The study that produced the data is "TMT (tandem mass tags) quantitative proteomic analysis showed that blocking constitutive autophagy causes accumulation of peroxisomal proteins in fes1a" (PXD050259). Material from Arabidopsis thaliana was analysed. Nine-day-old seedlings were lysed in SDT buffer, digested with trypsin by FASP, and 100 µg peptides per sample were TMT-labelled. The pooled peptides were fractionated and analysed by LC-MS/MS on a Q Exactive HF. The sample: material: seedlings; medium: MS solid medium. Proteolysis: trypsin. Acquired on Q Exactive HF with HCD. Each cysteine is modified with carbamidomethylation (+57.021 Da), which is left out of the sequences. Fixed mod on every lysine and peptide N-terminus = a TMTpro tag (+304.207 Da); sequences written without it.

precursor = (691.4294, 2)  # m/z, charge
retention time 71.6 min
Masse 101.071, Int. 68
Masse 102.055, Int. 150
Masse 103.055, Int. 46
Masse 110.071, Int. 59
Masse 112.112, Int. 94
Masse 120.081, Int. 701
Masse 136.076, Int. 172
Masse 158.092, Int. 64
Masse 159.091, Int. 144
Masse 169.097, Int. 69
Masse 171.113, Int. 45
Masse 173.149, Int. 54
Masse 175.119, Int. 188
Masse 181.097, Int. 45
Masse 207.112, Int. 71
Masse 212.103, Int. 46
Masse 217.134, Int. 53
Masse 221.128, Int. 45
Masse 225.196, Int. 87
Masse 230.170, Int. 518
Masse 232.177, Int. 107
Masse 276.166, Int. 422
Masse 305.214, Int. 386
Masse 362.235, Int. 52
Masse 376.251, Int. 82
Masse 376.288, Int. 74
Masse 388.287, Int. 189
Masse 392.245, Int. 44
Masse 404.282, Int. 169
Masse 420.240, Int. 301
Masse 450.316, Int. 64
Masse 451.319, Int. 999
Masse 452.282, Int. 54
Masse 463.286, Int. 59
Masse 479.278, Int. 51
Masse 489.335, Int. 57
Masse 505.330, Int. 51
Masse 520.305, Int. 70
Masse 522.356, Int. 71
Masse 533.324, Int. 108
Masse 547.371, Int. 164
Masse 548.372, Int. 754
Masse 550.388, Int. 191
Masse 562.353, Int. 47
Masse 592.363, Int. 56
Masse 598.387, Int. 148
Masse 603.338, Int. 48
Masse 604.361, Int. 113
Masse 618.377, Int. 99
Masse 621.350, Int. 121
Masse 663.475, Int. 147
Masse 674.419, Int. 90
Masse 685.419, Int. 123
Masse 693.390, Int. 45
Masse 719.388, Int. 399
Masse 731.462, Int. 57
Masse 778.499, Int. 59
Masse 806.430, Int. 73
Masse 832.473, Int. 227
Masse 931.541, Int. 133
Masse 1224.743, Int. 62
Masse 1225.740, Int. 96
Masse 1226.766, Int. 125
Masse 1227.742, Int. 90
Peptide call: DLADLVK
Estimated probability: 70%
Other candidates: ALDDLVK (25%)
Another sequence also explains some of the peaks.
Observed mass: 1380.844 Da
Fragment ions, taking the likeliest candidate: tag ion (305.214), a1 (392.245), b1 (420.240), y1 (451.319), a2 (505.330), b2 (533.324), y2 (550.388), b3 (604.361), y3 (663.475), b4 (719.388), y4 (778.499), b5 (832.473), b6 (931.541)